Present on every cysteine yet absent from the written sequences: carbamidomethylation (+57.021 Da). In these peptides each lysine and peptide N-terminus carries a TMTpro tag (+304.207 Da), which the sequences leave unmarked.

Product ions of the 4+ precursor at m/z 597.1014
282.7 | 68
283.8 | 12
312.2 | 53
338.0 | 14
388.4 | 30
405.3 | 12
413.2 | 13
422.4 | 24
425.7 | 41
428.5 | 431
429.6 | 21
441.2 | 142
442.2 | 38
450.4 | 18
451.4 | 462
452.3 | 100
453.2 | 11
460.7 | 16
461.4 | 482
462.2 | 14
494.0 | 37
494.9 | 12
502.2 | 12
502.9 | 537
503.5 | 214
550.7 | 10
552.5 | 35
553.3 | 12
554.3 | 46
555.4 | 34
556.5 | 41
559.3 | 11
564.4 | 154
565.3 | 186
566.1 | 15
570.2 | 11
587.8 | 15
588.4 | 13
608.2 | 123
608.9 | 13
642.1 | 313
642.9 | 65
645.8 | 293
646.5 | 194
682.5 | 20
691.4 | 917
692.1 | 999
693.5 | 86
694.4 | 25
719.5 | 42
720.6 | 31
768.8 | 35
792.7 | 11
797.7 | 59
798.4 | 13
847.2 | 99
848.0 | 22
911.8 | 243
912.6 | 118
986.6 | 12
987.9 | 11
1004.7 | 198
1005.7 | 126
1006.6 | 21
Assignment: VEGEMKVPDVEIK - 99%
Mods: only the fixed ones; Elemental formula: C88[13C]21H184N18[15N]6O31S; Precursor mass error: -1.7 ppm; Matched intensity: 48%; Bonds covered: 8 of 12; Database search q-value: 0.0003; Protein match: Neuroblast differentiation-associated protein AHNAK (AHNAK, Q09666); Protein positions: 1220-1232; Protein's organism: Homo sapiens; Precursor neutral mass: 2384.376 Da; Residues the ladder does not order: V1-E4, P8-D9
What each peak is:
282.7  y2^2
451.4  y1
452.3  y1+i
502.9  y6^2
552.5  y7^2
556.5  y9^3
564.4  y2
642.1  b6^2
682.5  b7-18^2
691.4  b7^2
693.5  y3
694.4  y3+i
719.5  b4
768.8  y8^2
797.7  b9^2
847.2  b10^2
911.8  b11^2
1004.7  y6
1005.7  y6+i

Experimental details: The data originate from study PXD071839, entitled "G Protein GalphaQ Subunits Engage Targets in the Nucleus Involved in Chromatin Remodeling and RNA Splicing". The sample under study is from Homo sapiens. The protease here was trypsin. Instrument: Orbitrap Fusion, CID. Expect fragment mass errors of up to 0.5 m/z.